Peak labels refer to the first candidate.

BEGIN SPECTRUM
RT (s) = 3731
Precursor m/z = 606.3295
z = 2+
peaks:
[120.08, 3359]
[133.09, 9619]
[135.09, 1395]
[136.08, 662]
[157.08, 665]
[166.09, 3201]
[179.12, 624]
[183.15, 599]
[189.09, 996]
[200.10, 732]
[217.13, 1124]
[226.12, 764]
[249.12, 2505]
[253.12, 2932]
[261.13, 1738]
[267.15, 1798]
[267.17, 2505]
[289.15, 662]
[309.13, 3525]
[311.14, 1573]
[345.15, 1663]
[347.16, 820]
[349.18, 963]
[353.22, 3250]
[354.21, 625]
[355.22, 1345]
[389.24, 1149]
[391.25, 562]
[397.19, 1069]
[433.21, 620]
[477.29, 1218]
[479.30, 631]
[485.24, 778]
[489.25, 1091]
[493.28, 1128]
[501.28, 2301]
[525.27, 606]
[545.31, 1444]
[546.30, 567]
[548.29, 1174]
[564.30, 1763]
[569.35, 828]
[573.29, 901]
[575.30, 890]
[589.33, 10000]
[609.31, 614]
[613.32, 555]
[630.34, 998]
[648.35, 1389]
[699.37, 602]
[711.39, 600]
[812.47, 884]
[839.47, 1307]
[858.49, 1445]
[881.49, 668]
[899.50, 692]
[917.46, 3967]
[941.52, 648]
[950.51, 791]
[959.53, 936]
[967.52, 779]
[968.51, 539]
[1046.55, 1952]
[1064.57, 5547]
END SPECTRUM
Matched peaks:
166.09 y1
253.12 y2
564.30 y5
839.47 y7
967.52 y8
1064.57 y9
501.28 b4
648.35 b5
858.49 b7
959.53 b8
1046.55 b9
546.30 y5-H2O
950.51 y8-NH3
630.34 b5-H2O
941.52 b8-H2O
217.13 a2
354.21 int PQK
Sequences that fit:
* FPQKFPLTSF (99%)
Modifications: none
Theoretical neutral mass: 1210.6386 Da
Taxon: Homo sapiens
Observed mass: 1210.644 Da
Order taken from the database: P6-L7

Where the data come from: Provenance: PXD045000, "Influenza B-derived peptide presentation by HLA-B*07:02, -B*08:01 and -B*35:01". Species: Homo sapiens. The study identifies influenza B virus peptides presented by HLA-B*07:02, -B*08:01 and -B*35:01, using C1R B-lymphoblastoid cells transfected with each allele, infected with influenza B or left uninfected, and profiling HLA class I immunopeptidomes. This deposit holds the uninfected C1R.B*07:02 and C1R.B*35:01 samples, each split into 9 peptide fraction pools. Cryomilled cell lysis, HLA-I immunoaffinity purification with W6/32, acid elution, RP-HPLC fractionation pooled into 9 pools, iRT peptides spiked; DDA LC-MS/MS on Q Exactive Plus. Conditions of this sample: strain: C1R.B*35:01; material: B-lymphoblastoid cells; genotype: transfected with HLA-B*35:01; treatment: uninfected; extract: HLA class I peptides immunopurified with W6/32 antibody; fraction: pool 3. The peptides under study were measured in the absence of a protease digestion step.